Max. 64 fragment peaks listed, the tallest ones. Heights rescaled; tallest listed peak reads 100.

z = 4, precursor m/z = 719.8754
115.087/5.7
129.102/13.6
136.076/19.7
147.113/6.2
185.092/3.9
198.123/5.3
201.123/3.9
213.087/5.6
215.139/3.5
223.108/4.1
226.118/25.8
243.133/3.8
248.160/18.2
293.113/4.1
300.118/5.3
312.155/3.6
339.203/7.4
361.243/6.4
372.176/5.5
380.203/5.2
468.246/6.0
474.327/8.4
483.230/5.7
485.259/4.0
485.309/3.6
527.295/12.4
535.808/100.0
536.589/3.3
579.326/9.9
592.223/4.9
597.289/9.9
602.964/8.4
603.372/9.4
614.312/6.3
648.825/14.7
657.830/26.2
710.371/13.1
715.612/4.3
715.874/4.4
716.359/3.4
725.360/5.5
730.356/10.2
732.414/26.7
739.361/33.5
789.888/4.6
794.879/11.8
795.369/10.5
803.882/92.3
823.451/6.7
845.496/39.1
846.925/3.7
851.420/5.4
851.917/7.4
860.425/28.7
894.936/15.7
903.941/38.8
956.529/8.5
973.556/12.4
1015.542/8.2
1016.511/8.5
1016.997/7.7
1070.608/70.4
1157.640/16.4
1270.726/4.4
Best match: KKEVKEEGSPDSYELSPQLEELITK (very strong, 99%)
PTMs: none; Monoisotopic mass: 2875.4702 Da; Error: +0.8 ppm; Explained intensity: 92%; Backbone bonds with an ion: 17 of 24; Protein: Retinoic acid receptor gamma (RARG, P13631); Protein positions: 168-192; Protein's organism: Homo sapiens; Residues whose order the peaks leave open: E3-V4, K5-S9, P10-D11
Fragment ions:
115.087/5.7 [?]
129.102/13.6 [b_2++]
136.076/19.7 [Imm-Y]
147.113/6.2 [y_1]
185.092/3.9 [int. SP]
198.123/5.3 [int. PQ-CO]
201.123/3.9 [int. LS]
213.087/5.6 [int. PD]
215.139/3.5 [int. IT]
223.108/4.1 [?]
226.118/25.8 [int. PQ]
243.133/3.8 [int. EL]
248.160/18.2 [y_2]
293.113/4.1 [int. YE]
300.118/5.3 [int. SPD]
312.155/3.6 [?]
339.203/7.4 [int. PQL]
361.243/6.4 [y_3]
372.176/5.5 [int. LEE]
380.203/5.2 [?]
468.246/6.0 [int. PQLE]
474.327/8.4 [y_4]
483.230/5.7 [?]
485.259/4.0 [int. LEEL]
485.309/3.6 [b_4]
527.295/12.4 [y_9-NH3++]
535.808/100.0 [y_9++]
536.589/3.3 [?]
579.326/9.9 [y_10++]
592.223/4.9 [int. PDSYE]
597.289/9.9 [int. PQLEE]
602.964/8.4 [b_16+++]
603.372/9.4 [y_5]
614.312/6.3 [b_11++]
648.825/14.7 [b_12-H2O++]
657.830/26.2 [b_12++]
710.371/13.1 [int. PQLEEL]
715.612/4.3 [p-NH3++++]
715.874/4.4 [?]
716.359/3.4 [?]
725.360/5.5 [?]
730.356/10.2 [b_13-H2O++]
732.414/26.7 [y_6]
739.361/33.5 [b_13++]
789.888/4.6 [?]
794.879/11.8 [b_14-H2O++]
795.369/10.5 [b_14-NH3++]
803.882/92.3 [b_14++]
823.451/6.7 [?]
845.496/39.1 [y_7]
846.925/3.7 [?]
851.420/5.4 [b_15-H2O++]
851.917/7.4 [b_15-NH3++]
860.425/28.7 [b_15++]
894.936/15.7 [b_16-H2O++]
903.941/38.8 [b_16++]
956.529/8.5 [y_8-NH3]
973.556/12.4 [y_8]
1015.542/8.2 [b_9]
1016.511/8.5 [?]
1016.997/7.7 [?]
1070.608/70.4 [y_9]
1157.640/16.4 [y_10]
1270.726/4.4 [y_11]

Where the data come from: Taxon: Homo sapiens. Digestion: trypsin. Tandem mass spectra were obtained by HCD.